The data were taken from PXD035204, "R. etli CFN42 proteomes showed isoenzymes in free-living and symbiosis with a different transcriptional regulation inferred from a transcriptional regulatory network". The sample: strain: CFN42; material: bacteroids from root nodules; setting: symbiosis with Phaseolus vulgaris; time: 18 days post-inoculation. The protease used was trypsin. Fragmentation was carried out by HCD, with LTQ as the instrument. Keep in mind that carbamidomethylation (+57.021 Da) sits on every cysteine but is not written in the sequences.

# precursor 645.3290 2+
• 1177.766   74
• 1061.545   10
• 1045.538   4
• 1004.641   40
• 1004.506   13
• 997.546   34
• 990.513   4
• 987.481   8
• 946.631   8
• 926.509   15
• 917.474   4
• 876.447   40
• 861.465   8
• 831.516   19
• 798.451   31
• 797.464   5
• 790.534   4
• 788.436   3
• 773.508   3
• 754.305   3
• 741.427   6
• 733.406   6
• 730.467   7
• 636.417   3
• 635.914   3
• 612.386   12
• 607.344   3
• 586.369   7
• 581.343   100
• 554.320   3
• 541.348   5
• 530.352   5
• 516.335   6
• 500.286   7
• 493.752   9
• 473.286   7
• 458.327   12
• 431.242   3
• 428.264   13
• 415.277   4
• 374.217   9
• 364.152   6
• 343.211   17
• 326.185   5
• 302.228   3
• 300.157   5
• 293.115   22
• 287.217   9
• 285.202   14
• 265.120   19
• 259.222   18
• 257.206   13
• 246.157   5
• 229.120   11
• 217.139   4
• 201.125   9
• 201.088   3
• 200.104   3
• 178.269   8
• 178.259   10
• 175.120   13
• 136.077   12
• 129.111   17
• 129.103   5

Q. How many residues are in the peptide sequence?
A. 12 residues in total.

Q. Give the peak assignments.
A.
y1 +R: 175.120
y4 +GPV: 428.264
y5 +L: 541.348
y6 +A: 612.386
y7 +E: 741.427
y8 +G: 798.451
y9 +Q: 926.509
y10 +A: 997.546
b2 +YE: 293.115
b3 +A: 364.152
a2: 265.120
imm Y: 136.077

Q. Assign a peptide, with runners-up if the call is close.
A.
1. YEAQGEALGPVR	confident